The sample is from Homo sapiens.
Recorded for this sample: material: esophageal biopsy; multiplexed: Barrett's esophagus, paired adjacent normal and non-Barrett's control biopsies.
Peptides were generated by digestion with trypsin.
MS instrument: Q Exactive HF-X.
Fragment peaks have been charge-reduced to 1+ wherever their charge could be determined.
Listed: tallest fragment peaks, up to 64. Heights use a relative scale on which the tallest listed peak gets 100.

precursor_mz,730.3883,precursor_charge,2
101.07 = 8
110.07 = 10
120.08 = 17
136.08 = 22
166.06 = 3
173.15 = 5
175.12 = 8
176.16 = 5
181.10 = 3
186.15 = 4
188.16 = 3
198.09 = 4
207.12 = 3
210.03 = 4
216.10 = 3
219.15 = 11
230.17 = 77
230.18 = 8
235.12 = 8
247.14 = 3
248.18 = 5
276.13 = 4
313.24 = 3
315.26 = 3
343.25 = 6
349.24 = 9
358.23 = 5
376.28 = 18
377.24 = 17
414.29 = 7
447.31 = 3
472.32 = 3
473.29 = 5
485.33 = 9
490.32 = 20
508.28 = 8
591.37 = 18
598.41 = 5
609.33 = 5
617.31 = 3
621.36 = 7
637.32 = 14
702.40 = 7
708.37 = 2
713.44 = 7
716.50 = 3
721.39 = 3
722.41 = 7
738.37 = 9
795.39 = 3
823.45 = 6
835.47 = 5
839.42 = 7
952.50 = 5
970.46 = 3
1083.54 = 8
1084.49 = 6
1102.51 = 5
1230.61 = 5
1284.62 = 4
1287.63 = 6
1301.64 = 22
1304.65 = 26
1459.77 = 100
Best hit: [TMT6plex]-FMETTMNK[TMT6plex]
Certainty: 0.99
Other possibilities: -
Calculated mass: 1458.7617 Da; Bond coverage: 7 of 7; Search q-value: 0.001; Neutral mass: 1458.762 Da; Stretches of unproven order: none
Peaks accounted for:
y1+	376.28
y2+	490.32
y3+	621.36
y4+	722.41
y5+	823.45
y6+	952.50
y7+	1083.54
b1+	377.24
b2+	508.28
b3+	637.32
b4+	738.37
b5+	839.42
b6+	970.46
b7+	1084.49
y2-NH3+	473.29
a1+	349.24
a3+	609.33
parent-H2O++	721.39
parent+	1459.77
imm(F)	120.08
cleaved tag	230.17